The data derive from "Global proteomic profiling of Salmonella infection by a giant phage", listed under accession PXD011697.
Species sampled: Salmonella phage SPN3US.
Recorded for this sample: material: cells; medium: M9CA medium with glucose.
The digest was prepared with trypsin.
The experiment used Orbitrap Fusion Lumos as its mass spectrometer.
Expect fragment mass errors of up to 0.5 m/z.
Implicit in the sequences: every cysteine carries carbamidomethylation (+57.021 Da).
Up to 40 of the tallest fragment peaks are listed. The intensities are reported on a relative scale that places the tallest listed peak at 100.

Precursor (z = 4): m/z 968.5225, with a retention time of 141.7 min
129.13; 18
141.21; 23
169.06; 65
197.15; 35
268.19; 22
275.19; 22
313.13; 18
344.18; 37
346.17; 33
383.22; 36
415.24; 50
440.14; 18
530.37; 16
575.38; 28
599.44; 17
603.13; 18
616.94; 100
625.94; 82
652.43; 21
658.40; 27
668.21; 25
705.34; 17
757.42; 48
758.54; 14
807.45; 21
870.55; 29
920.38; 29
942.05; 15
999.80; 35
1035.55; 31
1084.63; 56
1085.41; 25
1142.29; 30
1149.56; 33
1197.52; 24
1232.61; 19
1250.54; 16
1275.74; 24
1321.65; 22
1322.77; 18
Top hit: [Delta:H(2)C(2)]-LGFAIAHALDNTAPAVDGIDSDLQNKIDVIVQALAGAK
Chance of being right: 0.80
Precursor neutral mass: 3870.061 Da
Marked peaks:
129.13: y1-H2O
169.06: a2
197.15: b2
275.19: y3
344.18: b3
346.17: y4
415.24: b4
530.37: y6
575.38: b11(2+)
599.44: b6 or y12(2+)
625.94: b12(2+)
658.40: y7
757.42: y8
758.54: y8 isotope
807.45: b8
870.55: y9
920.38: b9
942.05: y18(2+)
999.80: y19(2+)
1035.55: b10
1084.63: y11
1142.29: y22(2+)
1149.56: b11
1232.61: b12-H2O
1250.54: b12
1275.74: y25(2+)
1321.65: b13
1322.77: b13 isotope